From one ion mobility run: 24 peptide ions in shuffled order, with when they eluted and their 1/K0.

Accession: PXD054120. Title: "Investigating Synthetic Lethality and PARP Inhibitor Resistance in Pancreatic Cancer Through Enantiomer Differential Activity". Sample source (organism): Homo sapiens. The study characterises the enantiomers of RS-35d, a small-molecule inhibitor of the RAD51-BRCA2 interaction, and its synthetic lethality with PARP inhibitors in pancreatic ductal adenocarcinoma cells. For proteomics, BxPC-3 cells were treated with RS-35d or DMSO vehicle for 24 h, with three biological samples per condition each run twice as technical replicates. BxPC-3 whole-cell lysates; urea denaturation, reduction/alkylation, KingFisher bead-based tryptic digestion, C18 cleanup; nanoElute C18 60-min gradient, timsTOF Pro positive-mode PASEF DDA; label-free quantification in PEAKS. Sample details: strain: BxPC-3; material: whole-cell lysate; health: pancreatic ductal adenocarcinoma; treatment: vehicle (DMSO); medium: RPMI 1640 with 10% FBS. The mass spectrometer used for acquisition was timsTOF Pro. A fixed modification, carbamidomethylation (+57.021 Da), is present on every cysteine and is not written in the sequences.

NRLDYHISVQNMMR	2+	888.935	30.6	1.108
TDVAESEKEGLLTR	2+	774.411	23.4	1.049
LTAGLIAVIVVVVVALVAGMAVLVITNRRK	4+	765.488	58.9	1.029
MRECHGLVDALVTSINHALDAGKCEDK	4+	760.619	45.6	0.986
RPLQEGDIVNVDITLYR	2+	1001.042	40.5	1.164
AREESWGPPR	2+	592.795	17.0	0.880
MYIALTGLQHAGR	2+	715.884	32.8	1.038
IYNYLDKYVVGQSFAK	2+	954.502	38.6	1.196
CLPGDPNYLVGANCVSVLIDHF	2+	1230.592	58.2	1.281
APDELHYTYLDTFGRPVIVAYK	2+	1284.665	42.0	1.314
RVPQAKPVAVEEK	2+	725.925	14.1	0.984
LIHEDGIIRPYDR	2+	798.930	25.0	1.086
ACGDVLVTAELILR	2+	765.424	58.8	1.040
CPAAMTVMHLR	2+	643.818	27.1	0.952
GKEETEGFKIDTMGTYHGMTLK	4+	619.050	31.3	0.912
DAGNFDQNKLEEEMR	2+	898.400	29.7	1.110
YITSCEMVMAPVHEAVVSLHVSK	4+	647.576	43.0	0.926
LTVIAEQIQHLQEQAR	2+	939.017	37.0	1.200
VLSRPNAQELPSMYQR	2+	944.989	28.0	1.148
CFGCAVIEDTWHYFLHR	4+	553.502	50.1	0.824
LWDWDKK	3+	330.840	26.6	0.673
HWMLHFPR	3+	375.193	29.3	0.729
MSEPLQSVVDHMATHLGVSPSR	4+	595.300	42.8	0.932
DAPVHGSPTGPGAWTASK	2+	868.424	23.8	1.091